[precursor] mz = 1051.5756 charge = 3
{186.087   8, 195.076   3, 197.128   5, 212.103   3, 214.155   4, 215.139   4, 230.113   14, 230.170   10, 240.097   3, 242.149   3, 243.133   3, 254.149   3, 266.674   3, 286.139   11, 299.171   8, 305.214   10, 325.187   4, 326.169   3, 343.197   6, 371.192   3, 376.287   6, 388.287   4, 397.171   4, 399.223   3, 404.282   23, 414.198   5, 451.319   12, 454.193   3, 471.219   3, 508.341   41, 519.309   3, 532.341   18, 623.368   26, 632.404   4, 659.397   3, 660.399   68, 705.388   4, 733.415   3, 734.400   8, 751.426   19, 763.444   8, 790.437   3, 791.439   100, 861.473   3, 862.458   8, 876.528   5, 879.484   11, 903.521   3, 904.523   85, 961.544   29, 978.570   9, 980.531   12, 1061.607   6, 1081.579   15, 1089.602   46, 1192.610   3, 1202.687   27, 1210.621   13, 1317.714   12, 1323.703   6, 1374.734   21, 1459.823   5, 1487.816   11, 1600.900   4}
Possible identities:
* (+304.21)-VQQMIGQIDGLITQLETTQQDGK(+304.21) | near certain, 99%
PTMs: a TMTpro tag on the N-terminus and a TMTpro tag on K23; Matched intensity: 92%; Backbone bonds with an ion: 21 of 22; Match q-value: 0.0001; Observed mass: 3151.705 Da; Stretches of unproven order: T13-Q14
Ions assigned:
{186.087   8 "internal-GQ", 195.076   3 "n/a", 197.128   5 "internal-IT-H2O", 212.103   3 "internal-TQ-H2O", 214.155   4 "internal-QI-CO", 215.139   4 "internal-IT", 230.113   14 "internal-TQ", 230.170   10 "n/a", 240.097   3 "n/a", 242.149   3 "internal-QI", 243.133   3 "internal-LE", 254.149   3 "n/a", 266.674   3 "n/a", 286.139   11 "internal-IDG", 299.171   8 "internal-IGQ", 305.214   10 "cleaved tag", 325.187   4 "internal-ITQ-H2O", 326.169   3 "n/a", 343.197   6 "internal-ITQ", 371.192   3 "internal-QLE", 376.287   6 "a1", 388.287   4 "n/a", 397.171   4 "n/a", 399.223   3 "internal-IDGL", 404.282   23 "b1", 414.198   5 "internal-GQID", 451.319   12 "y1", 454.193   3 "n/a", 471.219   3 "n/a", 508.341   41 "y2", 519.309   3 "n/a", 532.341   18 "b2", 623.368   26 "y3", 632.404   4 "a3", 659.397   3 "n/a", 660.399   68 "b3", 705.388   4 "n/a", 733.415   3 "y4-H2O", 734.400   8 "y4-NH3", 751.426   19 "y4", 763.444   8 "a4", 790.437   3 "n/a", 791.439   100 "b4", 861.473   3 "y5-H2O", 862.458   8 "y5-NH3", 876.528   5 "a5", 879.484   11 "y5", 903.521   3 "n/a", 904.523   85 "b5", 961.544   29 "b6", 978.570   9 "n/a", 980.531   12 "y6", 1061.607   6 "a7", 1081.579   15 "y7", 1089.602   46 "b7", 1192.610   3 "y8-H2O", 1202.687   27 "b8", 1210.621   13 "y8", 1317.714   12 "b9", 1323.703   6 "y9", 1374.734   21 "b10", 1459.823   5 "a11", 1487.816   11 "b11", 1600.900   4 "b12"}

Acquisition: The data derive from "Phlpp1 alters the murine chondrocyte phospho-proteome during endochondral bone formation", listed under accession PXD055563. In terms of species, the sample is from Mus musculus. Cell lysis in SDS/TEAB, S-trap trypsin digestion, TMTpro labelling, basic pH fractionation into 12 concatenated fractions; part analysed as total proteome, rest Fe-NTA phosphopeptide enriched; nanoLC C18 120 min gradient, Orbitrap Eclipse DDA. Recorded for this sample: material: chondrocytes; extract: total protein (unenriched); fraction: 10. Proteins were cut into peptides with trypsin.